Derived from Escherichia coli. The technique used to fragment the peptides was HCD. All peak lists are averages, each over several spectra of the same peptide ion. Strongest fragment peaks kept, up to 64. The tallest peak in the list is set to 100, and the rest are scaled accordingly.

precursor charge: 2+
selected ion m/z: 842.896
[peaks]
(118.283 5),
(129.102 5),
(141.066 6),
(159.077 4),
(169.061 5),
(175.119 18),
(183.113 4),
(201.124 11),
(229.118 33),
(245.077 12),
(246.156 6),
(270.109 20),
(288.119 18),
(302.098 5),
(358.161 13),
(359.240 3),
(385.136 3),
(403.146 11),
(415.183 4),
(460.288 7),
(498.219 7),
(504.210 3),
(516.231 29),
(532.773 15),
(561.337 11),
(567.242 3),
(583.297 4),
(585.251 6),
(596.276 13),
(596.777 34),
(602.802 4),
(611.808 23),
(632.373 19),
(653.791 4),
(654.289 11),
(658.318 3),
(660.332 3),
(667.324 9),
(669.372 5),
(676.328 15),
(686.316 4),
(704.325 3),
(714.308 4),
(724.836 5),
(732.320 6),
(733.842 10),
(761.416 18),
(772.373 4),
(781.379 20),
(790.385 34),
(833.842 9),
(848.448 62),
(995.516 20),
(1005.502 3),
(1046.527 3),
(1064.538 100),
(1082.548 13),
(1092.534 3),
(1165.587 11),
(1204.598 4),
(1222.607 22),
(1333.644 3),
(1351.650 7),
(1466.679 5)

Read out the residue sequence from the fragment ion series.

Taking the precursor at m/z 842.896 with its charge of 2+, we get a neutral mass of 1683.777 Da.

y ladder as read from the C-terminus, with water plus a proton (19.018) as the base:
y1 175.119: +156.101 = R
y2 246.156: +71.037 = A
y3 359.240: +113.084 = L/I
y4 460.288: +101.048 = T
y5 561.337: +101.049 = T
y6 632.373: +71.036 = A
y7 761.416: +129.043 = E
y8 848.448: +87.032 = S
y9 995.516: +147.068 = F
y10 1082.548: +87.032 = S
Taking the last y ion from MH+ leaves 602.24 = an unassigned stretch

b series, reading in from the N-terminus, initial value a proton (1.007):
b2 229.118: +228.111 = a gap (could be D + L/I, or E + V, or M + P, in either order)
b3 358.161: +129.043 = E
b4 415.183: +57.022 = G

The complement of y 1082.548 lies 188.06 from b 415.183: a gap (could be G + M, or S + T, in either order)

Sequence with mass gaps: <gap 228.111>EG<gap 188.06>SFSEATTLAR. Each L may be isoleucine.

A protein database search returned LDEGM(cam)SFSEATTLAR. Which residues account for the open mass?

- LD: calculated 228.111, observed 228.111
- M(cam): calculated 188.062, observed 188.06
Total: 1683.777 Da calculated, 1683.777 Da from the precursor.

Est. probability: 98%
Ions assigned: y1 at 175.119 | y2 at 246.156 | y3 at 359.240 | y4 at 460.288 | y5 at 561.337 | y6 at 632.373 | y7 at 761.416 | y8 at 848.448 | y9 at 995.516 | y10 at 1082.548 | b2 at 229.118 | b3 at 358.161 | b4 at 415.183 | y10-18 at 1064.538 | y10-18^2 at 532.773 | a2 at 201.124 | internal DE at 245.077 | internal SEA-18 at 270.109 | internal SEA at 288.119 | internal DEG at 302.098